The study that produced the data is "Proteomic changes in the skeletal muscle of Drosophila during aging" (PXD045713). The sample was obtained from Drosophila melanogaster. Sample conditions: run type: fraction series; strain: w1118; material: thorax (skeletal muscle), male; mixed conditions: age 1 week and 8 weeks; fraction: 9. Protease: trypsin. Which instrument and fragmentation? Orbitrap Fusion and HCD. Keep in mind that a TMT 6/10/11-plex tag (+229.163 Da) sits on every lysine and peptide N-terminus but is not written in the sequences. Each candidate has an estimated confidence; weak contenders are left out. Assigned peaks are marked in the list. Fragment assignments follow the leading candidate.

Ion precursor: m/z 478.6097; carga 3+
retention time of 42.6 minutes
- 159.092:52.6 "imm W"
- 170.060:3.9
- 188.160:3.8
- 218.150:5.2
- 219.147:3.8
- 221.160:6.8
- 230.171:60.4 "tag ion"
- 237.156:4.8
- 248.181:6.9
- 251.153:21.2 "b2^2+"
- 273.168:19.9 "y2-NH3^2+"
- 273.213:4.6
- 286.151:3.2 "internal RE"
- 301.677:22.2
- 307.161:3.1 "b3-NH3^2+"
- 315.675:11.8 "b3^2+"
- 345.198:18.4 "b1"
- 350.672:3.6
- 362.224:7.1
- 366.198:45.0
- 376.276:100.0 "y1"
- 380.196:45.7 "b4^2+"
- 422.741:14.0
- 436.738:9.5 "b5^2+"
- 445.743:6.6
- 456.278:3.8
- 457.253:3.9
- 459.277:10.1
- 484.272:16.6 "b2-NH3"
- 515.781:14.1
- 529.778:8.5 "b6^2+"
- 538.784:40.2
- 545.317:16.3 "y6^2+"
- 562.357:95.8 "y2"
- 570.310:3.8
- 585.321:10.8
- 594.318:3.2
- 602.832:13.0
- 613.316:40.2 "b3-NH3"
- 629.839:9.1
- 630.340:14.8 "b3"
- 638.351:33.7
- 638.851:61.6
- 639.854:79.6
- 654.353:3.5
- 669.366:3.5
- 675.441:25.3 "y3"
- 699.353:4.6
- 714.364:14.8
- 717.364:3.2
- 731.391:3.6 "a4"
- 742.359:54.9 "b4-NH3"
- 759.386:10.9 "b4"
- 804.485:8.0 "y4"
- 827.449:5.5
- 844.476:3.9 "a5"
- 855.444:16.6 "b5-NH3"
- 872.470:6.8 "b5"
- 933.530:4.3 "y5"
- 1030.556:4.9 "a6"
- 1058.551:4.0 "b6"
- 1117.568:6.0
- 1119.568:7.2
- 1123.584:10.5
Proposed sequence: DREELWK, confident, 99%
Molecular formula: C59[13C]8H106N14[15N]2O18
Calculated mass: 1432.8080 Da
Intensity explained: 58%
Bonds covered: 6 of 6
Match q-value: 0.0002
Protein: Widerborst, isoform H (wdb, A0A6F7R657)
Observed mass: 1432.807 Da